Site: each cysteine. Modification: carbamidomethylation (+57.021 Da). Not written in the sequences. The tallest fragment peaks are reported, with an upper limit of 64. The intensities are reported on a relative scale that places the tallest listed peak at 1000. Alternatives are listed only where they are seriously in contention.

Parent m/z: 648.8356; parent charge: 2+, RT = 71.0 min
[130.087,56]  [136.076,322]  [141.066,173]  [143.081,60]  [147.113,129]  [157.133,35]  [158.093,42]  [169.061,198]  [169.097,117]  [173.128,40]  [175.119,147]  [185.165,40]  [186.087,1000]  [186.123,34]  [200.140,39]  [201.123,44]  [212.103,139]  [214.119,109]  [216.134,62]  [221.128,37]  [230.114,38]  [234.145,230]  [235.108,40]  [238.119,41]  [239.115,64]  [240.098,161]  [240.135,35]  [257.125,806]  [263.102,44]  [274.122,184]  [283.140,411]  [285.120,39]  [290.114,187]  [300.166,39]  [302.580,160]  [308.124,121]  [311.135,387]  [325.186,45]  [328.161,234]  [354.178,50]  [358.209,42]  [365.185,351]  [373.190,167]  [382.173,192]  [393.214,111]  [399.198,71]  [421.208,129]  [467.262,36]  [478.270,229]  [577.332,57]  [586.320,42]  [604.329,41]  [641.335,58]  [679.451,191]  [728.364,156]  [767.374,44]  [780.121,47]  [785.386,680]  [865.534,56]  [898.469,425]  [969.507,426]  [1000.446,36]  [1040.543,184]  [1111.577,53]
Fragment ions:
y1-NH3	130.087
Imm-Y	136.076
int(AA)	143.081
y1	147.113
a2	158.093
b2-NH3	169.061
b2	186.087
int(AAA)	214.119
y2-H2O	216.134
y2	234.145
b3-H2O	239.115
b3-NH3	240.098
b3	257.125
int(GSY-H2O)	290.114
a4	300.166
int(GSY)	308.124
b4-NH3	311.135
b4	328.161
y3	365.185
b5-NH3	382.173
b5	399.198
int(LGSY)	421.208
y4	478.270
y5	641.335
y6	728.364
y7-H2O	767.374
y7	785.386
y8	898.469
y9	969.507
y10	1040.543
y11	1111.577
ID: ANAAALGSYLMSK
Certainty: high
Formula: C56H93N15O18S; Calculated monoisotopic mass: 1295.6544 Da; Mass error: +1.8 ppm; Cleavages seen: 11 of 12; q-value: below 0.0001; Source protein: Serine hydroxymethyltransferase (KK1_003263, A0A151SQI9); Protein's organism: Cajanus cajan; Neutral mass: 1295.657 Da; Residues the ladder does not order: A1-N2

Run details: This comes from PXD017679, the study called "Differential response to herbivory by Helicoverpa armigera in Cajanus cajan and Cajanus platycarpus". Sample: Cajanus cajan. Conditions of this sample: material: leaf. Proteins were cut into peptides with trypsin. These spectra were measured on Q Exactive HF.